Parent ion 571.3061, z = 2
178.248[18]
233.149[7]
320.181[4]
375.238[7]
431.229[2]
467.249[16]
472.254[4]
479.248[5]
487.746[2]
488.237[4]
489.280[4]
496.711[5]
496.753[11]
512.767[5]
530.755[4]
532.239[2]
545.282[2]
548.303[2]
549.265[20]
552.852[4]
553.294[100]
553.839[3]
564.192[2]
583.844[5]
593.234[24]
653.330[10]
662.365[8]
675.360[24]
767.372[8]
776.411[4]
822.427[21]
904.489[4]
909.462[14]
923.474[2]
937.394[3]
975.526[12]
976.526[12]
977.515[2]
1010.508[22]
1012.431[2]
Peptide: KVFNWFSTL
ID confidence: 99%
Lower-ranked matches: -
Theoretical neutral mass: 1140.5968 Da; Error: +0.8 ppm; Explained intensity: 37%; Organism: Homo sapiens
Assignments:
233.15: y2
320.18: y3
375.24: b3
467.25: y4
472.25: b4-NH3
489.28: b4
496.75: b8-H2O++
653.33: y5
675.36: b5
767.37: y6
822.43: b6
909.46: b7
1010.51: b8
Probable second peptide in the scan: KLYAWELAF/2 at m/z 570.81, with y4 479.25, b5 662.37, b7 904.49, b8 975.53

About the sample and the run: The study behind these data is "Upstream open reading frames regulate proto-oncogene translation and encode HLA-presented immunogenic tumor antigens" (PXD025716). The sample derives from Homo sapiens. Recorded for this sample: material: CD34-enriched hematopoietic progenitor cells from mobilized blood; clinical group: benign (no hematological malignancy); extract: HLA class I peptides (W6/32 immunoaffinity); method: nano-LC-MS/MS, Orbitrap Fusion Lumos, CID, positive. The analysis was done without digesting the sample with a protease. Fragmented using CID.